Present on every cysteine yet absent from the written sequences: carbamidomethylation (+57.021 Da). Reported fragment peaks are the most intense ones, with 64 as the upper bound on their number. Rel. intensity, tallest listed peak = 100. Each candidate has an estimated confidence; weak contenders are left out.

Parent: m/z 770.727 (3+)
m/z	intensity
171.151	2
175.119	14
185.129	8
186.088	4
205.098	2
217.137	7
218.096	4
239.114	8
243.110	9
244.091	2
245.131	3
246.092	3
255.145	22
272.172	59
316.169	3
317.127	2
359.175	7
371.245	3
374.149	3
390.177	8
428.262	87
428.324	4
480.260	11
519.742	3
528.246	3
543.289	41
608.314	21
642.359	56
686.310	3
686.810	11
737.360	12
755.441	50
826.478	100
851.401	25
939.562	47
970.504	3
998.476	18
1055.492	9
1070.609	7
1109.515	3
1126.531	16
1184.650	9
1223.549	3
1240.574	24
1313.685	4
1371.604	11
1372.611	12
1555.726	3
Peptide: HTQLQENFGANMLAIVDGVPR
Estimated probability: 99%
Mods: none | Elemental formula: C100H160N30O31S | Cleavages seen: 18 of 20 | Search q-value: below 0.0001
Explained peaks:
ion	m/z
y(1)+	175.119
y(2)+	272.172
y(3)+	371.245
y(4)+	428.262
y(5)+	543.289
y(6)+	642.359
y(7)+	755.441
y(8)+	826.478
y(9)+	939.562
y(10)+	1070.609
y(11)+	1184.650
b(2)+	239.114
b(4)+	480.260
b(5)+	608.314
b(6)+	737.360
b(7)+	851.401
b(8)+	998.476
b(9)+	1055.492
b(9)++	528.246
b(10)+	1126.531
b(11)+	1240.574
b(12)+	1371.604
b(12)++	686.310
b(14)+	1555.726
y(2)-NH3+	255.145
b(9)-NH3++	519.742
b(10)-NH3+	1109.515
b(11)-NH3+	1223.549
internal LA	185.129
internal AN	186.088
internal FG	205.098
internal ML-CO	217.137
internal NM-CO	218.096
internal GAN	243.110
internal EN	244.091
internal ML	245.131
internal NM	246.092
internal MLA	316.169
internal ANM	317.127
internal NML	359.175
internal GANM	374.149
internal NFGA	390.177
b(12)+ 13C	1372.611

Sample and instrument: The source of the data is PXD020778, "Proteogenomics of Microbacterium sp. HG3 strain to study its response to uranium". The sample comes from Microbacterium sp. Sample conditions: strain: HG3. Protein cleavage by trypsin. Mass spectrometer: Q Exactive HF.